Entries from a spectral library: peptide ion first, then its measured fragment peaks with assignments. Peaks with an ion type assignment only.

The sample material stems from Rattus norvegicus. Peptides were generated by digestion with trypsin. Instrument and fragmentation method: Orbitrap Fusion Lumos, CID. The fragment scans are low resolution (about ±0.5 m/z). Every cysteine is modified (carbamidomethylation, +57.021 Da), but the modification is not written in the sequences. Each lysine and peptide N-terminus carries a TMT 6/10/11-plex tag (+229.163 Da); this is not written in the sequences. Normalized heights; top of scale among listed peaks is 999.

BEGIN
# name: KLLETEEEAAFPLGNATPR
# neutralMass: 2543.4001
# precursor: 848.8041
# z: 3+
Peak m/z,RA,assignment
413.4,26,y8²⁺
472.0,25,b4²⁺
586.8,81,b6²⁺
587.5,37,b1
615.3,71,y6
651.6,147,b7²⁺
716.1,377,b8²⁺
728.4,33,y7
751.4,514,y14²⁺ or b9²⁺
778.1,48,b10-H2O²⁺
787.1,999,b10²⁺
808.5,25,y8-NH3
825.4,550,y8
826.5,197,y8+i
860.7,190,b11²⁺
965.7,39,b13²⁺
972.5,201,y9
973.6,100,y9+i
1043.5,165,y10
1044.5,69,y10+i
1086.6,40,b16²⁺
1114.6,99,y11
1115.6,39,y11+i
1137.4,73,b17²⁺
1243.6,44,y12
1244.7,17,y12+i
1572.9,23,b10
1720.0,20,b11
1721.0,21,b11+i
END
How sure: 0.99